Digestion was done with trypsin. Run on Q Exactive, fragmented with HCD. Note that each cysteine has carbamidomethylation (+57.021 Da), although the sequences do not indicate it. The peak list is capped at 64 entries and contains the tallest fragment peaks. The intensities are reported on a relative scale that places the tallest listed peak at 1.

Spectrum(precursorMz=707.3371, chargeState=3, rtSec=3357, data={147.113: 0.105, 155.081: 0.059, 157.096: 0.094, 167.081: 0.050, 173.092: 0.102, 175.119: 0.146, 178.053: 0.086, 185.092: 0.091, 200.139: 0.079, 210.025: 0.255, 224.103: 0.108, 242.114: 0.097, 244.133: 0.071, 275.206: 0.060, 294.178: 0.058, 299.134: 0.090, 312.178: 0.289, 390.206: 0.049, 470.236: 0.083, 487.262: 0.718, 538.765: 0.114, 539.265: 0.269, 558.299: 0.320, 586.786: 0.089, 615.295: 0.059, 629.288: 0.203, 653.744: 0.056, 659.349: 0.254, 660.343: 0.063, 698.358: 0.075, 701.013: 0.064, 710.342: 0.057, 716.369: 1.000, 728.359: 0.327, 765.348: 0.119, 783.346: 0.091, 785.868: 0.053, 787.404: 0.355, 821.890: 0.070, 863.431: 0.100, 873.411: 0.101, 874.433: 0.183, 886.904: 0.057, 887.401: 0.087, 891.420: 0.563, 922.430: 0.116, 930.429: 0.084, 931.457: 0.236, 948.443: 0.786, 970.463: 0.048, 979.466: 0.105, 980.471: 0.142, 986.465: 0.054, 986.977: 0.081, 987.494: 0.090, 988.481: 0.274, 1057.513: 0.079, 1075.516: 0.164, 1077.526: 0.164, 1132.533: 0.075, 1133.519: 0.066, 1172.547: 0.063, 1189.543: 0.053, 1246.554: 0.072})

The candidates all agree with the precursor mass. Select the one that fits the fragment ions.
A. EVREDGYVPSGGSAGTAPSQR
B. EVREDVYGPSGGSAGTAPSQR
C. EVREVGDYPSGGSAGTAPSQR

EVREDVYGPSGGSAGTAPSQR, option B.

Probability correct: 0.99
Annotated peaks: 155.08 (int GP), 157.10 (int PS-CO), 167.08 (int PS-H2O), 173.09 (int TA), 175.12 (y1), 185.09 (int PS), 224.10 (int GPS-H2O), 242.11 (int GPS), 244.13 (y4^2), 299.13 (int GPSG), 390.21 (y3), 470.24 (y4-NH3), 487.26 (y4), 558.30 (y5), 586.79 (y13^2), 615.30 (y14^2), 629.29 (b5), 659.35 (y6), 698.36 (y7-H2O), 710.34 (b6-H2O), 716.37 (y7), 728.36 (b6), 787.40 (y8), 863.43 (a7), 873.41 (b7-H2O), 874.43 (y9), 891.42 (b7), 930.43 (b8-H2O), 931.46 (y10), 948.44 (b8), 970.46 (y11-H2O), 986.98 (y20-H2O^2), 988.48 (y11), 1057.51 (y12-H2O), 1075.52 (y12), 1132.53 (b10), 1189.54 (b11), 1246.55 (b12)